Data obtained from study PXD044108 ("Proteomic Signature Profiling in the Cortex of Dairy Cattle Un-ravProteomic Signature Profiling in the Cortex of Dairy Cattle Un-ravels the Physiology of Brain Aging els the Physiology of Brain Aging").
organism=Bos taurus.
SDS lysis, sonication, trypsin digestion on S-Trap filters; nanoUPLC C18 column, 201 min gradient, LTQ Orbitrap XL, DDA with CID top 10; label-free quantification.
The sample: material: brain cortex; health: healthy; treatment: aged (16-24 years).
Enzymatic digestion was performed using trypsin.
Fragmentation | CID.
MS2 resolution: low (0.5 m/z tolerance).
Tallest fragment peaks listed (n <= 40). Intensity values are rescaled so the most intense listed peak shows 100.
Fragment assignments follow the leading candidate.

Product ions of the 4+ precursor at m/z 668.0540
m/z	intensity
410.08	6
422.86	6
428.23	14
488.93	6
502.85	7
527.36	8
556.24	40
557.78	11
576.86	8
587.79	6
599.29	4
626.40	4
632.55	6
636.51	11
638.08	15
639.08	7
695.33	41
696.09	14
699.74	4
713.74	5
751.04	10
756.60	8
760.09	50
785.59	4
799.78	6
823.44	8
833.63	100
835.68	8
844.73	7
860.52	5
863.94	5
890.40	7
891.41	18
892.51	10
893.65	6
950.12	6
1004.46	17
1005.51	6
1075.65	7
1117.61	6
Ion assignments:
422.86 → y7²⁺
557.78 → y10²⁺ +GNV
638.08 → y11²⁺ +C[+57.0215]
695.33 → y12²⁺ +D
760.09 → y13²⁺ +E
833.63 → y14²⁺ +F
556.24 → y14³⁺
891.41 → b8
1004.46 → b9 +I
502.85 → b9²⁺
863.94 → b15²⁺
751.04 → y13-H2O²⁺ or y19-H2O³⁺
892.51 → b8 M+1
Shortlist: {"DSAQKDDMIFEDC[+57.0215]GNVPSELKDR": "very strong, 99%"}
Modifications: carbamidomethylation on C13 | Mass error: +4.6 ppm | Protein match: Sodium/potassium-transporting ATPase subunit beta (ATP1B1, G3MWR4) | Position in protein: 114-136 | Order not fixed by the main ion series: D1-M8, G14-N15, P17-R23